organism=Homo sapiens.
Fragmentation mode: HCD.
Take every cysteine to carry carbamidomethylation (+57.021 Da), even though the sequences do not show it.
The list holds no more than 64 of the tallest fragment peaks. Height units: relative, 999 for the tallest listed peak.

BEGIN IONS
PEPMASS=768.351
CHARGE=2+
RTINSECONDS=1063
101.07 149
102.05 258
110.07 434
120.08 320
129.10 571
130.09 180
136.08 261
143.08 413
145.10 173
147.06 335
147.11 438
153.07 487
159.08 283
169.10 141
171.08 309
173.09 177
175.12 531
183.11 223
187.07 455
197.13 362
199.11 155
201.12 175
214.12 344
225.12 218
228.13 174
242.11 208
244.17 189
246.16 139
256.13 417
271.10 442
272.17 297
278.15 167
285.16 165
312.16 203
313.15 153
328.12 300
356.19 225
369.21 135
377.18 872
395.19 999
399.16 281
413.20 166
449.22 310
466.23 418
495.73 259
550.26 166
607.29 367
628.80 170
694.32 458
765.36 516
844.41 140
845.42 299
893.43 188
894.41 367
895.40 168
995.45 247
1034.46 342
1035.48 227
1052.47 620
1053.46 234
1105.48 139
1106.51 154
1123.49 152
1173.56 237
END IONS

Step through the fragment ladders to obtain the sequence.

The precursor at m/z 768.351 with charge 2+ has a neutral mass of 1534.687 Da.

y-ion series, C-terminus onward, starting at 19.018 (water plus a proton):
y1 147.11: +128.09 = K
y2 278.15: +131.04 = M
y4 449.22: +171.07 = perhaps G + N (order unknown)
y5 550.26: +101.04 = T
y6 607.29: +57.03 = G
y7 694.32: +87.03 = S
y8 765.36: +71.04 = A
y10 995.45: +230.09 = perhaps E + T, or M + V (order unknown)
y11 1052.47: +57.02 = G
y12 1123.49: +71.02 = A
How far from the last y ion to MH+? 412.20 = a gap, not read here

The b series is read from the N-terminus and starts from a proton (1.007):
b(n) 225.12: +224.11 = a gap, not read here
b(n) 312.16: +87.04 = S
b(n) 413.20: +101.04 = T

Reading, N- to C-terminus: <224.11>STAG<230.09>ASGT<171.07>MK (unresolved stretches are given as masses).

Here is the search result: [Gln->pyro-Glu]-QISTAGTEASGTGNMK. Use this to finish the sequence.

[Gln->pyro-Glu]-QI accounts for the 224.11 gap (calc. 224.116).
TE accounts for the 230.09 gap (calc. 230.090).
GN accounts for the 171.07 gap (calc. 171.064).
Total: 1534.693 Da calculated, 1534.687 Da from the precursor.

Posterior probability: 99%
Ion assignments: 395.19 (b4-H2O) | 1052.47 (y11) | 129.10 (y1-H2O) | 765.36 (y8) | 694.32 (y7) | 147.11 (y1) | 466.23 (b5-H2O) | 607.29 (y6) | 197.13 (a2) | 1034.46 (y11-H2O) | 449.22 (y4) | 102.05 (E immonium) | 995.45 (y10) | 225.12 (b2) | 312.16 (b3) | 130.09 (y1-NH3) | 278.15 (y2) | 413.20 (b4) | 550.26 (y5) | 1123.49 (y12) | 101.07 (Q immonium) | 1105.48 (y12-H2O)